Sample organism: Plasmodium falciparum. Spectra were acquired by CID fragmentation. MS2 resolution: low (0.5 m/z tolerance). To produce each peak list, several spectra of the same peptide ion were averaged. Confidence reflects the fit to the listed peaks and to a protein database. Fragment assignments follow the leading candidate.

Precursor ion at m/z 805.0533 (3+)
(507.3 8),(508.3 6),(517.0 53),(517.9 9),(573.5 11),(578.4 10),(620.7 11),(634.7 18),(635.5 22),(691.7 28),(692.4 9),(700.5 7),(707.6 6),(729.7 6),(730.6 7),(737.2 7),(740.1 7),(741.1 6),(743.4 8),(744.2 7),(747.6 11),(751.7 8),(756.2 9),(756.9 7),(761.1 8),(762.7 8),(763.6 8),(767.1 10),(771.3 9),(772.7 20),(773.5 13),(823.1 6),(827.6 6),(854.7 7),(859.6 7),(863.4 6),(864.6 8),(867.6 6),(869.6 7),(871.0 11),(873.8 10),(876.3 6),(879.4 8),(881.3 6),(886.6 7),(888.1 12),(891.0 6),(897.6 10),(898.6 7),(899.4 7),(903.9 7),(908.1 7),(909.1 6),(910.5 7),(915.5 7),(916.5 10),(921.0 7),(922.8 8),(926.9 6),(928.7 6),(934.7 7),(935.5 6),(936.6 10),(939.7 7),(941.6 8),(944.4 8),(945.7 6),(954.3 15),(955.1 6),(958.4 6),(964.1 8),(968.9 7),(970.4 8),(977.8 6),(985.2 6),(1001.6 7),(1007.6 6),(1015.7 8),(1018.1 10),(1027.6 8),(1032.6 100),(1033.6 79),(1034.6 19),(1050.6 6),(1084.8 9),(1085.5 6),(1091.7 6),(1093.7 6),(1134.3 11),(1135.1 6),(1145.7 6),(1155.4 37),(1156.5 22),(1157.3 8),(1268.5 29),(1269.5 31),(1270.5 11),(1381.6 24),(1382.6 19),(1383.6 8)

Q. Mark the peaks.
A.
m/z 1032.6: y8+
m/z 517.0: y8++
m/z 1145.7: y9+ +I
m/z 573.5: y9++
m/z 1027.6: y16++
m/z 1155.4: b9+
m/z 578.4: b9++
m/z 1268.5: b10+ +I
m/z 634.7: b10++
m/z 1381.6: b11+ +I
m/z 691.7: b11++
m/z 897.6: b14++ +PEW
m/z 1084.8: b17++ +LNF
m/z 1134.3: b18++ +V
m/z 879.4: b7-H2O+
m/z 507.3: y4+ or b4+
m/z 954.3: y15++ or b15++
m/z 1033.6: y8+ iso1
m/z 1156.5: b9+ iso1
m/z 1382.6: b11+ iso1

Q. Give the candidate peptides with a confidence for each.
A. VFIM[+15.9949]DDC[+57.0215]EEIIPEWLNFVK (almost certain)

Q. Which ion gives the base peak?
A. m/z 1032.6 corresponds to y8+, i.e. the last 8 residues (PEWLNFVK), charge 1+.